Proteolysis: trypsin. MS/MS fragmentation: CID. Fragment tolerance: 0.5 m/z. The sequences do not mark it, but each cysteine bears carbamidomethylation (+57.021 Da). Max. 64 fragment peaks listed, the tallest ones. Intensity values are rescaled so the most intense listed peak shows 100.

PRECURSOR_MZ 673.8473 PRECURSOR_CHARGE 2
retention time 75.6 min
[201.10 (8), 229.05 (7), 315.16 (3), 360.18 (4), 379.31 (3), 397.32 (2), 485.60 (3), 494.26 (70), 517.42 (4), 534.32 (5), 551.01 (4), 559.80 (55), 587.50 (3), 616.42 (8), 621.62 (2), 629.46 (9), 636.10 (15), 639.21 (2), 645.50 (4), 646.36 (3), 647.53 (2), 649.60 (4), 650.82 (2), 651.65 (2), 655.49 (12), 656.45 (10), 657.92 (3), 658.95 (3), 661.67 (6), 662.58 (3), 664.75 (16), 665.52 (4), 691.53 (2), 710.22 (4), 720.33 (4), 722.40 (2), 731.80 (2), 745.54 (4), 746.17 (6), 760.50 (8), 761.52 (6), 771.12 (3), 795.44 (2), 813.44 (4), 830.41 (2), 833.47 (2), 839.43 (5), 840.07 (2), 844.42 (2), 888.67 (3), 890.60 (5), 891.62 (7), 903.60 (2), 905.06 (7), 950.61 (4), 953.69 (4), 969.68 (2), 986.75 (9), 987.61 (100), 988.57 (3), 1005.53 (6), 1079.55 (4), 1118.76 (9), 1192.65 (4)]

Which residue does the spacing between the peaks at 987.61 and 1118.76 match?
The separation is 131.15, consistent with methionine (M) at residue mass 131.04.

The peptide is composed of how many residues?
11 residues in total.

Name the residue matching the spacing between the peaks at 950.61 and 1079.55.
The gap equals 128.94 and corresponds to glutamate (E), which has a residue mass of 129.04.

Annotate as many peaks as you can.
a2 at 201.10 | b2 at 229.05 | b3 at 360.18 | y3-H2O at 379.31 | y3 at 397.32 | y8++ at 494.26 | y4-NH3 at 517.42 | y4 at 534.32 | y9++ at 559.80 | y5-H2O at 629.46 | precursor-H2O++ at 664.75 | b7-H2O at 795.44 | b7 at 813.44 | y7 at 890.60 | b8 at 950.61 | y8-H2O at 969.68 | y8 at 987.61 | y8 iso1 at 988.57 | b9 at 1079.55 | y9 at 1118.76 | b10 at 1192.65

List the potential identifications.
1. DLMPENLHEIK[Label:13C(6)15N(2)] [99%]

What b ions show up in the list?
b2, b3, b7, b8, b9 and b10.

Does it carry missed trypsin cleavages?
No site was missed.

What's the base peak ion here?
The peak at m/z 987.61 comes from y8, that is, the last 8 residues (PENLHEIK), charge 1+.

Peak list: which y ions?
y3, y4, y7, y8 and y9.